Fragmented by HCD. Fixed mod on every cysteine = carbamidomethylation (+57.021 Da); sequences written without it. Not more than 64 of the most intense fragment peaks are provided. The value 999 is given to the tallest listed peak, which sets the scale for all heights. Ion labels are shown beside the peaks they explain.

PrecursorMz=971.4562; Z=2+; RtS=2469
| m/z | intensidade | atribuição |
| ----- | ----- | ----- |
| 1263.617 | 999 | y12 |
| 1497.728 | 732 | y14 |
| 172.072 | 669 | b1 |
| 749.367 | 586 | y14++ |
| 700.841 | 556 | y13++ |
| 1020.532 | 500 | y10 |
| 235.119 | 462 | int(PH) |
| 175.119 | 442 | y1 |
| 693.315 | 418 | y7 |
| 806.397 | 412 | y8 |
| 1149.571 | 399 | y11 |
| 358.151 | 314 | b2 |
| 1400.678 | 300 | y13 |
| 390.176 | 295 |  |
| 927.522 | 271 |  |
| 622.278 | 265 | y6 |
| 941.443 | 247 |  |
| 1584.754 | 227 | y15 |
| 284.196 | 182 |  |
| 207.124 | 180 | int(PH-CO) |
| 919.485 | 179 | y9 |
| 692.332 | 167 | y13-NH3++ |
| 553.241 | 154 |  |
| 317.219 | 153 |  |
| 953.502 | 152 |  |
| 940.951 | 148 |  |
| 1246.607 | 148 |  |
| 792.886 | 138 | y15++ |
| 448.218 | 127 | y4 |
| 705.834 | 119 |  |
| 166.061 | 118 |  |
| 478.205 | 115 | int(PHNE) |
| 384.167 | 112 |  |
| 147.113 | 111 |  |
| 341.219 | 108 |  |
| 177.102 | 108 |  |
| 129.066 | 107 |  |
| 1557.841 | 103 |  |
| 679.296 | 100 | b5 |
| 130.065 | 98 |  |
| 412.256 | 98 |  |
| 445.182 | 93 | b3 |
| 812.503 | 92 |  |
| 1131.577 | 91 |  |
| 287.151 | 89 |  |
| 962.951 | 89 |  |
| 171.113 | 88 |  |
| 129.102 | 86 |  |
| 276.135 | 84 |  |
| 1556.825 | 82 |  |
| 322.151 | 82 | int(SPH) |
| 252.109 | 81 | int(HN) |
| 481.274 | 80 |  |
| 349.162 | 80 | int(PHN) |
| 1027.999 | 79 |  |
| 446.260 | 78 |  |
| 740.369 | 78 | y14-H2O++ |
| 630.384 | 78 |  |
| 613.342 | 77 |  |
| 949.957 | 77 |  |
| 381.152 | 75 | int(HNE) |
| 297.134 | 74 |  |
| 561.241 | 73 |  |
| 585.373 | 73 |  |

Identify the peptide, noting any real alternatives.
[+43.0058]-QWSPHNETILASSGTDR (99%)

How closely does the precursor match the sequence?
Calculated m/z: 971.4561; error: +0.1 ppm.

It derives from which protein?
Histone-binding protein RBBP4 (RBBP4, Q09028), residues 324 to 340.

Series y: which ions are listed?
y1, y4, y6, y7, y8, y9, y10, y11, y12, y13, y14 and y15.